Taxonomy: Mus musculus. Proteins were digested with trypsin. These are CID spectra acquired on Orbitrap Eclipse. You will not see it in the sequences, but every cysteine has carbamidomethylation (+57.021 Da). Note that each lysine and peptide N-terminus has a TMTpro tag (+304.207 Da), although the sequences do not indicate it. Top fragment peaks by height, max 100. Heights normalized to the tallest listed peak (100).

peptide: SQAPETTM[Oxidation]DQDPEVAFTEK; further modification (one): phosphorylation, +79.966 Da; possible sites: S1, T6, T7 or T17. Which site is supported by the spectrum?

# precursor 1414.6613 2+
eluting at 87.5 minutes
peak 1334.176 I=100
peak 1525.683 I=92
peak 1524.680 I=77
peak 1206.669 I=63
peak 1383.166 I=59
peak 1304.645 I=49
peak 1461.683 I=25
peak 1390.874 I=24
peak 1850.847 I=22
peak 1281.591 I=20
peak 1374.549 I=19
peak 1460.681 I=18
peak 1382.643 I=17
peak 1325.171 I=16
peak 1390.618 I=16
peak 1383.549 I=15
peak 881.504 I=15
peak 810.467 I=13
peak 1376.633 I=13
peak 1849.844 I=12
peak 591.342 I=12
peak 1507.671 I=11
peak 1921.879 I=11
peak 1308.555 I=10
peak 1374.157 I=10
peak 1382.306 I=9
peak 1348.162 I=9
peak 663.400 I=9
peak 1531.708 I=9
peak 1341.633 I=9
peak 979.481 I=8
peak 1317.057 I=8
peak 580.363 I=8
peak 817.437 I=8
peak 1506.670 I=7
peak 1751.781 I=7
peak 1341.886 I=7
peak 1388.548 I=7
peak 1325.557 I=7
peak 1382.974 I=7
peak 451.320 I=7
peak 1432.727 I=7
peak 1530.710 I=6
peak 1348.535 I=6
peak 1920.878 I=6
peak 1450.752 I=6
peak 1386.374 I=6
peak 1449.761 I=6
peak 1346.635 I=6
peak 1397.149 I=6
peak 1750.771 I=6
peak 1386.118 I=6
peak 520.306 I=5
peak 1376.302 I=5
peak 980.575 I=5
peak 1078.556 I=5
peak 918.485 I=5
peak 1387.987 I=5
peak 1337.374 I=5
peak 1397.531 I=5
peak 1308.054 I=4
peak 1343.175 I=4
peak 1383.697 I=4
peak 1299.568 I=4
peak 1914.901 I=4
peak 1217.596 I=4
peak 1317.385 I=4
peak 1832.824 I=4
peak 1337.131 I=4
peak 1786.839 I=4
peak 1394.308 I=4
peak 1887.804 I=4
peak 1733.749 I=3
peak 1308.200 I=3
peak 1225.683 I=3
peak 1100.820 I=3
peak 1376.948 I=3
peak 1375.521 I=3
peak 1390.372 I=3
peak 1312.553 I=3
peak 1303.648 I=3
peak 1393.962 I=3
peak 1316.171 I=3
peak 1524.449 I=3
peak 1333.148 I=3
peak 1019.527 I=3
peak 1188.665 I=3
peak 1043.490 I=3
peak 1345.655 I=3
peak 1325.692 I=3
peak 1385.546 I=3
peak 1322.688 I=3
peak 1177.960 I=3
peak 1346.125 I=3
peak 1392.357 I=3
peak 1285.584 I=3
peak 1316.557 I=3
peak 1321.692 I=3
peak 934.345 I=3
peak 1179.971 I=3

The residue carrying it is T17: SQAPETTM[Oxidation]DQDPEVAFT[Phospho]EK. Compatible with b9+ at 1281.591, y8+ at 1304.645 and b11+ at 1524.680: T17. Not compatible: T7. There is a fit between b9+ at 1281.591, y8+ at 1304.645 and b11+ at 1524.680 and T17, and none between b9+ at 1281.591, y8+ at 1304.645 and b11+ at 1524.680 and T6. The signal assigned to b9+ at 1281.591, y8+ at 1304.645 and b11+ at 1524.680 is compatible with T17 and not with S1.

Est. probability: 0.99
Marked peaks:
y1+ 451.320
y2+ 580.363
y5+ 979.481
y6+ 1078.556
y8+ 1304.645
b2+ 520.306
b3+ 591.342
b5+ 817.437
b6+ 918.485
b7+ 1019.527
b9+ 1281.591
b11+ 1524.680
b13+ 1750.771
b14+ 1849.844
b15+ 1920.878
y3-H3PO4+ 663.400
y4-H3PO4+ 810.467
y5-H3PO4+ 881.504
y6-H3PO4+ 980.575
y8-H3PO4+ 1206.669
y9-H3PO4+ 1321.692
y10-H3PO4+ 1449.761
y10-NH3+ 1530.710
b9-CH4SO+ 1217.596
b10-CH4SO+ 1345.655
b11-CH4SO+ 1460.681
b11-H2O+ 1506.670
b13-NH3+ 1733.749
b14-NH3+ 1832.824
y9-H3PO4+ iso1 1322.688
b11-CH4SO+ iso1 1461.683
b11-H2O+ iso1 1507.671
b11+ iso1 1525.683
y10-NH3+ iso1 1531.708
b13+ iso1 1751.781
b14+ iso1 1850.847
b15+ iso1 1921.879